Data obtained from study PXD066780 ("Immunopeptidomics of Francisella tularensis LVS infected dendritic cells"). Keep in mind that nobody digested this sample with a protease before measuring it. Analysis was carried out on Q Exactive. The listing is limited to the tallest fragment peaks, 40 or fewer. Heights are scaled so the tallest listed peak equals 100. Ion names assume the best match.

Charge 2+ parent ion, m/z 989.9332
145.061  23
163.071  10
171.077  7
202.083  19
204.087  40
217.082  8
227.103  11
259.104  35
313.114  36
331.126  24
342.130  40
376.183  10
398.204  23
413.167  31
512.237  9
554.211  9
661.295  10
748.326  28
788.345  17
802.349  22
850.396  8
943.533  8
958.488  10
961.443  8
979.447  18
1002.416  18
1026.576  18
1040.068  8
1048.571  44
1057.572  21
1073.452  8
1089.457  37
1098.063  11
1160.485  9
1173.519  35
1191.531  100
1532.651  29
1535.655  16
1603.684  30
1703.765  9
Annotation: 163.071 [y2 +SG], 376.183 [y5 +VGG], 788.345 [y9], 1535.655 [y15], 217.082 [b2 +ES], 331.126 [b3 +N], 850.396 [b7], 979.447 [b8 +E], 1191.531 [b10 +PD], 1532.651 [b13 +PED], 1603.684 [b14 +A], 802.349 [b14(2+)], 145.061 [y2-18], 202.083 [y3-18], 259.104 [y4-18], 313.114 [b3-18], 961.443 [b8-18], 1173.519 [b10-18], 227.103 [internal-EP], 342.130 [internal-EPD], 413.167 [internal-PEDA], 512.237 [internal-PEDAV], 554.211 [internal-PDPED]
Candidate sequences:
  ESNLSYREPDPEDAVGGSG, 99%
PTMs: none
Calculated monoisotopic mass: 1977.8552 Da
Intensity explained: 64%
Backbone bonds with an ion: 9 of 18
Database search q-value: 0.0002
Protein: Lymphocyte-specific protein 1 (Lsp1, P19973)
Residues: 135-153
Organism: Mus musculus
Neutral mass: 1977.852 Da